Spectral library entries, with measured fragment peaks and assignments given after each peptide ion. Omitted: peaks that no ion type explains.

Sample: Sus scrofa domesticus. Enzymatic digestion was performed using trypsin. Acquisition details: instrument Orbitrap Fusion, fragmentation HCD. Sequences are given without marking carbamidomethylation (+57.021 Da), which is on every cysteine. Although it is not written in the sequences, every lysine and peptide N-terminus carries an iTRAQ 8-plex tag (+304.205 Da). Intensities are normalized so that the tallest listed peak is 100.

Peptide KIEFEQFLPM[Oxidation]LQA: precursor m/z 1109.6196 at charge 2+
m=331.198 i=14.7 y3
m=511.287 i=23.4 y5-64
m=575.284 i=34.9 y5
m=692.404 i=100.0 b6^2
m=737.505 i=36.9 b1
m=765.937 i=51.5 b7^2
m=850.591 i=16.3 b2
m=1255.726 i=18.8 b5
m=1383.803 i=16.2 b6
m=1502.868 i=15.8 a7
m=1530.869 i=21.0 b7
Estimated confidence: 90%
Other possibilities: KIEFEQFLP[Oxidation]MLQA (prob. 5%)

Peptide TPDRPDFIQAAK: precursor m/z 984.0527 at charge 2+
m=406.254 i=49.2 b1
m=451.314 i=76.0 y1
m=522.349 i=28.4 y2
m=593.388 i=24.3 y3
m=675.391 i=23.6 y9^2
m=687.871 i=38.2 b9^2
m=721.457 i=13.5 y4
m=723.385 i=25.6 b10^2
m=774.443 i=14.3 b4
m=781.432 i=16.8 y11^2
m=969.484 i=13.4 b6-17
m=975.047 i=24.2 p-18^2
m=981.599 i=16.8 y6
m=986.518 i=100.0 b6
m=1349.770 i=15.4 y9
m=1488.800 i=13.6 a11
m=1516.793 i=26.0 b11
Estimated confidence: 99%

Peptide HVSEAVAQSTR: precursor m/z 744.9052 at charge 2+
m=110.071 i=26.6 imm(H)
m=158.092 i=8.1 y1-17
m=175.119 i=31.4 y1
m=259.142 i=7.3 y2-17
m=276.166 i=6.7 y2
m=288.120 i=9.5 internal SEA
m=346.171 i=9.3 y3-17
m=363.199 i=8.4 y3
m=387.188 i=10.2 internal VSEA
m=414.272 i=44.9 a1
m=414.728 i=19.0 b5^2
m=442.267 i=91.6 b1
m=464.263 i=6.4 b6^2
m=474.230 i=8.5 y4-17
m=491.254 i=8.9 y4
m=513.341 i=10.4 a2
m=541.335 i=22.2 b2
m=562.295 i=16.0 y5
m=661.365 i=7.8 y6
m=732.400 i=39.8 y7
m=757.409 i=11.4 b4
m=828.450 i=13.7 b5
m=861.443 i=13.0 y8
m=927.523 i=10.4 b6
m=948.475 i=89.1 y9
m=1029.543 i=7.4 y10-18
m=1047.543 i=100.0 y10
Estimated confidence: 99%

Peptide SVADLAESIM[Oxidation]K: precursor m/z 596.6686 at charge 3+
m=173.129 i=10.2 internal SI-28
m=187.072 i=3.7 internal AD
m=201.088 i=5.5 internal AE
m=201.123 i=4.4 internal SI
m=267.678 i=8.2 y2-64^2
m=286.139 i=2.4 internal VAD
m=299.678 i=5.2 y2^2
m=392.240 i=14.5 b1
m=451.314 i=39.0 y1
m=463.313 i=3.4 a2
m=473.299 i=5.0 b2-18
m=491.309 i=16.0 b2
m=534.351 i=28.9 a3
m=562.346 i=11.1 b3
m=598.349 i=24.2 y2
m=647.437 i=4.9 y3-64
m=677.374 i=100.0 b4
m=711.435 i=3.8 y3
m=734.469 i=6.6 y4-64
m=762.469 i=4.6 a5
m=790.461 i=36.0 b5
m=798.468 i=4.0 y4
m=861.495 i=16.6 b6
m=990.550 i=7.6 b7
m=1059.559 i=10.2 b8-18
m=1077.570 i=3.1 b8
Estimated confidence: 99%

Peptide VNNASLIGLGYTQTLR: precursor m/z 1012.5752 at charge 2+
m=136.076 i=7.6 imm(Y)
m=175.119 i=46.3 y1
m=288.202 i=7.7 y2
m=376.283 i=27.9 a1
m=404.277 i=100.0 b1
m=517.307 i=10.7 y4
m=518.320 i=35.5 b2
m=618.361 i=10.7 y5
m=632.363 i=39.6 b3
m=675.410 i=10.3 a4
m=703.403 i=27.2 b4
m=772.421 i=13.4 b5-18
m=773.414 i=7.4 b5-17
m=790.433 i=31.7 b5
m=838.442 i=28.9 y7
m=875.529 i=8.6 a6
m=885.512 i=12.8 b6-18
m=886.500 i=9.7 b6-17
m=903.517 i=28.6 b6
m=951.527 i=11.6 y8
m=991.521 i=7.8 y9-17
m=1003.571 i=8.4 p-18^2
m=1004.064 i=28.2 p-17^2
m=1008.548 i=69.5 y9
m=1016.599 i=21.7 b7
m=1073.625 i=12.1 b8
m=1121.630 i=35.2 y10
m=1234.717 i=20.7 y11
m=1321.750 i=32.6 y12
m=1392.789 i=19.6 y13
m=1506.833 i=16.4 y14
m=1603.835 i=8.6 y15-17
m=1620.869 i=46.4 y15
m=1719.943 i=38.7 b14-17
Estimated confidence: 99%

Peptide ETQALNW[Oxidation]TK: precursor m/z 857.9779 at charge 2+
m=406.256 i=15.6 a1
m=434.251 i=64.6 b1
m=451.314 i=100.0 y1
m=535.299 i=17.4 b2
m=552.363 i=26.9 y2
m=645.343 i=12.9 b3-18
m=663.356 i=41.5 b3
m=706.401 i=14.4 a4
m=734.394 i=53.3 b4
m=847.480 i=32.2 b5
m=961.525 i=30.6 b6
m=1263.676 i=15.6 y8-18
Estimated confidence: 90%